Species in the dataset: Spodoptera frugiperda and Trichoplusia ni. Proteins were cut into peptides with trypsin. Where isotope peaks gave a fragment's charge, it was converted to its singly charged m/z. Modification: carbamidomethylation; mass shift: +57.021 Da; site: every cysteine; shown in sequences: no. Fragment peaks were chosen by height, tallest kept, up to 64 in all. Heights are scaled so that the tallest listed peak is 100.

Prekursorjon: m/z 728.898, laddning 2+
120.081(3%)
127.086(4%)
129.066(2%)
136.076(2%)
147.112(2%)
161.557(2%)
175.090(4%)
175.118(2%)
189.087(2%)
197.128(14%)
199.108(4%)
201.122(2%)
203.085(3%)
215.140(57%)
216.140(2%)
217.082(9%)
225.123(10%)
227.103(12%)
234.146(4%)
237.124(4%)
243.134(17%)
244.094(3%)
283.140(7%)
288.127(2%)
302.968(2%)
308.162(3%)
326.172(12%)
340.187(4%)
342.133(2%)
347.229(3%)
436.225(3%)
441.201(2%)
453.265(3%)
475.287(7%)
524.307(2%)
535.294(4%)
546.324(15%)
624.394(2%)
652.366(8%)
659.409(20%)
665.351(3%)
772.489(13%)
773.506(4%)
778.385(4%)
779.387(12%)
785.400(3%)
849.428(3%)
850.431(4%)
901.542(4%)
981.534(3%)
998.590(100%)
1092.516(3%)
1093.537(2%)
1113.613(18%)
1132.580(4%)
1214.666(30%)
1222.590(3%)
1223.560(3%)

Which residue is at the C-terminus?
Lysine, i.e. K.

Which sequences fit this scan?
EITDPELLAQLSK
Estimated confidence: 99%

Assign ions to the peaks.
y9 = 998.59, a2 = 215.14, y11 = 1214.67, y6 = 659.41, y10 = 1113.61, b2 = 243.13, y5 = 546.32, y7 = 772.49, int PE = 227.10, b3-H2O = 326.17, b2-H2O = 225.12, int TD = 217.08, int PELLAQ = 652.37, y4 = 475.29, int PEL = 340.19, y8 = 901.54, int PE-CO = 199.11, y2 = 234.15, y3 = 347.23, int PELLA = 524.31, b10-NH3 = 1093.54, y1 = 147.11, int DPE = 342.13, b4-H2O = 441.20, int LS = 201.12, int TD-CO = 189.09